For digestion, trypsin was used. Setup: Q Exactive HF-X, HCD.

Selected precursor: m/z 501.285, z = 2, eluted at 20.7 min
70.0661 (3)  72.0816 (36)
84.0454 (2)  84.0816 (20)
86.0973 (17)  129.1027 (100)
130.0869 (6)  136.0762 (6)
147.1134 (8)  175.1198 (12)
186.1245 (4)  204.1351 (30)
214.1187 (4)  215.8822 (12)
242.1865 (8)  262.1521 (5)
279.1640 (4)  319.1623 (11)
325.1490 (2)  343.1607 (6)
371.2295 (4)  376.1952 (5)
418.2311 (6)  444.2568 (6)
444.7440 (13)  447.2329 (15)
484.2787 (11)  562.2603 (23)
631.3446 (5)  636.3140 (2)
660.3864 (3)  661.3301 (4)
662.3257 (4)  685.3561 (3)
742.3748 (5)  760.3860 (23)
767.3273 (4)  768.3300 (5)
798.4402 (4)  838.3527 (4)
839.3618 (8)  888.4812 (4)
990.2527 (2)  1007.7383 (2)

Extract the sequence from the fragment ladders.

Precursor m/z 501.285, charge 2+, neutral mass 1000.555 Da.

y ladder (C-terminus first), start = water + proton (19.018):
y1 147.1134: +128.0956 = K
y2 204.1351: +57.0217 = G
y3 319.1623: +115.0272 = D
y4 418.2311: +99.0688 = V
y6 631.3446: +213.1135 = perhaps G + R, or N + V (order unknown)
y7 760.3860: +129.0414 = E
y8 888.4812: +128.0952 = K
Last y -> MH+ (whole peptide): 113.08 = L/I

b series, N-terminal end first, starting from the mass of a proton (1.007):
b2 242.1865: +241.1792 = perhaps K + L/I (order unknown)
b3 371.2295: +129.0430 = E
b ion 798.4402: +427.2107 = a stretch of undetermined residues
The gap from the last b ion to the whole peptide (MH+, less water) is 185.11, which corresponds to perhaps G + K (order unknown)

What the steps support is LKE[gap 213.1135]VDGK; they leave the rest open. L stands for leucine or isoleucine, which have the same mass.

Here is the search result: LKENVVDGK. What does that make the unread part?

- NV: calculated 213.111, observed 213.1135
Total: 1000.555 Da calculated, 1000.555 Da from the precursor.

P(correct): 99%
Identified fragments: 147.1134 [y1+] | 204.1351 [y2+] | 319.1623 [y3+] | 418.2311 [y4+] | 631.3446 [y6+] | 760.3860 [y7+] | 888.4812 [y8+] | 444.7440 [y8++] | 242.1865 [b2+] | 371.2295 [b3+] | 798.4402 [b7+] | 129.1027 [y1-H2O+] | 130.0869 [y1-NH3+] | 186.1245 [y2-H2O+] | 742.3748 [y7-H2O+] | 325.1490 [internal ENV-H2O] | 343.1607 [internal ENV] | 72.0816 [immonium V] | 84.0454 [immonium E-H2O] | 84.0816 [immonium K-NH3] | 86.0973 [immonium L/I]